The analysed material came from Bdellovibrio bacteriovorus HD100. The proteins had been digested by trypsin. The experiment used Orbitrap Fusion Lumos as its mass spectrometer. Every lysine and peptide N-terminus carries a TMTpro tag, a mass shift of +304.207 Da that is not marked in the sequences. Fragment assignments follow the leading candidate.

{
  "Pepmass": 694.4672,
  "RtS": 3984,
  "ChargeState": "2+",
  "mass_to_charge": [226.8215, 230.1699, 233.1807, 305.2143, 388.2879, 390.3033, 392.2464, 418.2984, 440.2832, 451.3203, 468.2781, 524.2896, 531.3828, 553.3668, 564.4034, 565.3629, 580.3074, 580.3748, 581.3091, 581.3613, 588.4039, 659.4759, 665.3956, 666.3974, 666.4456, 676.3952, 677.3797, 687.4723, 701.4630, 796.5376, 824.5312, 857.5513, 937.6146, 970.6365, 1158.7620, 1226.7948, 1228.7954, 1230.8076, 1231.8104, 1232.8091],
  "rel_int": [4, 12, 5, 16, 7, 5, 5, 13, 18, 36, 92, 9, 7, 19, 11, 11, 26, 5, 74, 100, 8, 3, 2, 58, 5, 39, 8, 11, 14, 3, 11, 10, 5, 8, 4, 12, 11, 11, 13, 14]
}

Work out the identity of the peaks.
y1 +K (451.32), y2 +L (564.40), y3 +H (701.46), y5 +GV (857.55), y6 +I (970.64), b1 +L (418.30), b2 +I (531.38), b3 +G (588.40), b4 +V (687.47), b5 +H (824.53), b6 +L (937.61), a1 (390.30), a4 (659.48), a5 (796.54), intact tag (305.21)

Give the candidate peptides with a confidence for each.
LIGVHLK - near certain, 99%

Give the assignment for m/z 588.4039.
mz=588.4039; ion=b3; description=the first 3 residues (LIG), charge 1+